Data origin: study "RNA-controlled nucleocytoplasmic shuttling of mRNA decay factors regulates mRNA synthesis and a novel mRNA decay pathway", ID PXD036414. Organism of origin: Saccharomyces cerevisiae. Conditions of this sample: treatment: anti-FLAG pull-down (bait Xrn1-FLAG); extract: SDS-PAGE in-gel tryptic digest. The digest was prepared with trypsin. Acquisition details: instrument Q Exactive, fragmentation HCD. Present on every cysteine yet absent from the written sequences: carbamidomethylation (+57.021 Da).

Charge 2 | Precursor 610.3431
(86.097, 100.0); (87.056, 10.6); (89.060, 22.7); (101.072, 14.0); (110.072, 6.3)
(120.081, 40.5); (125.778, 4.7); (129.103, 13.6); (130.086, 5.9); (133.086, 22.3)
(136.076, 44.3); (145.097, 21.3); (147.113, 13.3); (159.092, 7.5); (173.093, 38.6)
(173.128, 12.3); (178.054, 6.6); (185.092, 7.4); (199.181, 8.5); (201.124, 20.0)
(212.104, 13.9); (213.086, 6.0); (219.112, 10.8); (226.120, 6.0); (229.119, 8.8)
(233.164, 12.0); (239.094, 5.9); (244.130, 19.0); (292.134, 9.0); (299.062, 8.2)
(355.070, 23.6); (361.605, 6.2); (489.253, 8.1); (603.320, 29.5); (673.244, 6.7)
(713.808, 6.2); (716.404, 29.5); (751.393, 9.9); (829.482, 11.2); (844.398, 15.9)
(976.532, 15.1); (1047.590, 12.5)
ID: TAAFILPMVEK
Confidence in the match: near certain
Modified residues: none
Molecular formula: C57H94N12O15S
Mass error: +2.8 ppm
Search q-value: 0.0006
Taxon: Saccharomyces cerevisiae
Measured neutral mass: 1218.672 Da
Order not shown by the fragments: T1-A2, P7-E10
Ion assignments: 147.113 [y(1)]; 603.320 [y(5)]; 716.404 [y(6)]; 829.482 [y(7)]; 1047.590 [y(9)]; 173.093 [b(2)]; 244.130 [b(3)]; 129.103 [y(1)-H2O]; 130.086 [y(1)-NH3]; 226.120 [b(3)-H2O]; 145.097 [a(2)]; 201.124 [internal VE-CO]; 219.112 [internal AF]; 229.119 [internal VE]; 86.097 [L/I immonium]; 120.081 [F immonium]